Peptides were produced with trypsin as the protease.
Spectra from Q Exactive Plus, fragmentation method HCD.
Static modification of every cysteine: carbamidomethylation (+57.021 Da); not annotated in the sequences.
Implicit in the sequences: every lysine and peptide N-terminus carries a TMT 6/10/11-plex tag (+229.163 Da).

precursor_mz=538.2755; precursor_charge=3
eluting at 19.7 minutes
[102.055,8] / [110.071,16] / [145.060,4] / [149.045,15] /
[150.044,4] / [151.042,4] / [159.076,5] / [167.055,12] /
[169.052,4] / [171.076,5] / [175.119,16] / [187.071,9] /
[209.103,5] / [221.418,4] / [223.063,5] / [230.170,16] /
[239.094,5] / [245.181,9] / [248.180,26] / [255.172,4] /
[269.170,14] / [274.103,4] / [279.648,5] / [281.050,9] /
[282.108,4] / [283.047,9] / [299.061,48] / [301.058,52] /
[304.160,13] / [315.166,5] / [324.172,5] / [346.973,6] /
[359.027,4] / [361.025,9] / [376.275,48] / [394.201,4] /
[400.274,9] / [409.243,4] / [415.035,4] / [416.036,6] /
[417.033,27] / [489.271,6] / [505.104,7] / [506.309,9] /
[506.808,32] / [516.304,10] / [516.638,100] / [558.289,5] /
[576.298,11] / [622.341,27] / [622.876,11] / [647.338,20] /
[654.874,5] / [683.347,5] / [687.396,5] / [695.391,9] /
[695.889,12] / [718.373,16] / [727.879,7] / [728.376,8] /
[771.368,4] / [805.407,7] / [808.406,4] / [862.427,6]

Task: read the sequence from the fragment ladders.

The precursor is at m/z 538.2755, its charge is 3+, and its neutral mass is 1611.805 Da.

For the y series, read from the C-terminus and start from water plus a proton (19.018):
y1 376.275: +357.257 = K(+229.16)
y3 622.341: +246.066 = a gap that could be D + M
y 808.406: +186.065 = a gap that could be W, or A + D, or E + G
From the last y ion to the intact peptide (MH+): 804.41 = a gap that this step does not resolve

b ladder from the N-terminus, baseline proton = 1.007:
b2 489.271: +488.264 = a gap that could be C(+57.02) + V, or M + Q, after taking off the terminal +229.16
b3 576.298: +87.027 = S
b4 647.338: +71.040 = A
b5 718.373: +71.035 = A
b6 805.407: +87.034 = S
b7 862.427: +57.020 = G

Between the cleavages of b 862.427 and y 622.341, by the precursor mass: 129.05 = E

Reading, N- to C-terminus: <488.264>SAASGE<246.066>K (unresolved stretches are given as masses).

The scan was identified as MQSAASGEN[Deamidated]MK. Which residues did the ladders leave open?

488.264 = [TMT6plex]-MQ (calculated 488.262)
246.066 = N[Deamidated]M (calculated 246.067)
Whole peptide: calculated 1611.800 Da, measured 1611.805.

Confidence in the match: high
Ions assigned: imm E 102.055; tag ion 230.170; y_1 376.275; b_2 489.271; b_3-H2O 558.289; b_3 576.298; y_3 622.341; b_4 647.338; b_5 718.373; b_6 805.407; y_5 808.406; b_7 862.427